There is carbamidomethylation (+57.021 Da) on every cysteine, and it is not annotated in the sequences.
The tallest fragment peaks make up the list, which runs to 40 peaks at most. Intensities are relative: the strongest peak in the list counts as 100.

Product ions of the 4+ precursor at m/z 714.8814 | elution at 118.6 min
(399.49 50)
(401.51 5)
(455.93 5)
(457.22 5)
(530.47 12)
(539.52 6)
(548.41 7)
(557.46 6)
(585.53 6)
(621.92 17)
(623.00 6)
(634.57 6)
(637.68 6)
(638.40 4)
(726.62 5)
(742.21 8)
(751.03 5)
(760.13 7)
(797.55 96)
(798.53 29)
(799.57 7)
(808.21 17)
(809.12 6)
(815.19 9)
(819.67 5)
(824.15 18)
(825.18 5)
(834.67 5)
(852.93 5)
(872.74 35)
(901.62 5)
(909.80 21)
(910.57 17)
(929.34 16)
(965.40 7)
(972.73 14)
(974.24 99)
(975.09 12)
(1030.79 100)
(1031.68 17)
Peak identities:
399.49,y7²⁺
401.51,y3
455.93,y8²⁺
457.22,b10²⁺
530.47,y4
557.46,b12²⁺
621.92,b13²⁺
726.62,y13²⁺
760.13,b15²⁺
797.55,y7
798.53,y7 13C
808.21,y14²⁺
815.19,b16-H2O²⁺
824.15,b16²⁺
872.74,y15²⁺
929.34,y16²⁺
972.73,y17²⁺
974.24,b19²⁺
1030.79,b20²⁺
Proposed peptides:
- MTHISTGGGASLEYLQGDKLPGLEILR, probability 90%
Modified residues: none
Theoretical neutral mass: 2855.4851 Da
Precursor mass error: +4.0 ppm
Intensity explained: 77%
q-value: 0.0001
Protein: Phosphoglycerate kinase (pgk, P62410)
Residues: 371-397
Organism: Bdellovibrio bacteriovorus
Order not shown by the fragments: M1-A10, G17-K19, P21-L23, I25-R27

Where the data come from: Conditions of this sample: organism: Bdellovibrio bacteriovorus; material: cells; extract: sucrose gradient top fraction (soluble cytosolic proteins); method: LTQ Orbitrap Velos, CID, 120 min stepped gradient. Enzyme: trypsin. Fragmented using CID. Expect fragment mass errors of up to 0.5 m/z.